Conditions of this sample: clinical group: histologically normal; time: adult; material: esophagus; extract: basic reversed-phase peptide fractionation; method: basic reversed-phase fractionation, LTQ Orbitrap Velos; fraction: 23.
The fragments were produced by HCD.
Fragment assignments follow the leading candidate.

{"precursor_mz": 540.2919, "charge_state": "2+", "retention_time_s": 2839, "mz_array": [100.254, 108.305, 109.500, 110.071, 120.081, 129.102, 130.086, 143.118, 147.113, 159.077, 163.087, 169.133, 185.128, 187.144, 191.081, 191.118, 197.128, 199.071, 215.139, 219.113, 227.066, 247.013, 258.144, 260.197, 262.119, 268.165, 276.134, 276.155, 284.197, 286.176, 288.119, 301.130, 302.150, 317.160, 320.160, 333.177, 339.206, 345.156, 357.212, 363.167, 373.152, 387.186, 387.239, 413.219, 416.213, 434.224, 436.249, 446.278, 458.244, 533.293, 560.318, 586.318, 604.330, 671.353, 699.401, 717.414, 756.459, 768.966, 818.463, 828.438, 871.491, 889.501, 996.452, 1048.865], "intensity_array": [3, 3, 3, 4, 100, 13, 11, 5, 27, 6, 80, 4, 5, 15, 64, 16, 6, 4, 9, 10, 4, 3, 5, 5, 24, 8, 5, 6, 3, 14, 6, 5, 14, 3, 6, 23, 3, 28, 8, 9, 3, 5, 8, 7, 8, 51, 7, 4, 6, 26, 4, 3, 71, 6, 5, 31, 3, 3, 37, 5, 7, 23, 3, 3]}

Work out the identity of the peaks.
120.08 → imm F
163.09 → a1
604.33 → y6
191.08 → b1
434.22 → y4
818.46 → y8
717.41 → y7
345.16 → b3-H2O
147.11 → y1
533.29 → y5
262.12 → b2
333.18 → y3
889.50 → y9
187.14 → int. TI-CO
286.18 → int. ATI
129.10 → y1-H2O
130.09 → y1-NH3
363.17 → b3
215.14 → int. TI
268.17 → int. ATI-H2O
416.21 → y4-H2O
357.21 → int. ATIA
871.49 → y9-H2O
436.25 → y9-H2O^2
197.13 → int. TI-H2O
159.08 → int. TG
458.24 → b4-H2O
288.12 → int. TGE
276.16 → y2
258.14 → y2-H2O
699.40 → y7-H2O
185.13 → int. IA
387.19 → int. VTGE
586.32 → y6-H2O
284.20 → int. IAV

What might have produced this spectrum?
(carb)-FATIAVTGEK (confidence 0.99)

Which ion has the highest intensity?
Ion imm F is the peak at m/z 120.081: the immonium ion of phenylalanine.

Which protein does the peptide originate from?
Myosin-2 (MYH2, Q9UKX2), residues 196 to 205 (shared; other genes: 3).

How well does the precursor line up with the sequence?
The calculated m/z comes out at 540.2902, for an error of +3.1 ppm.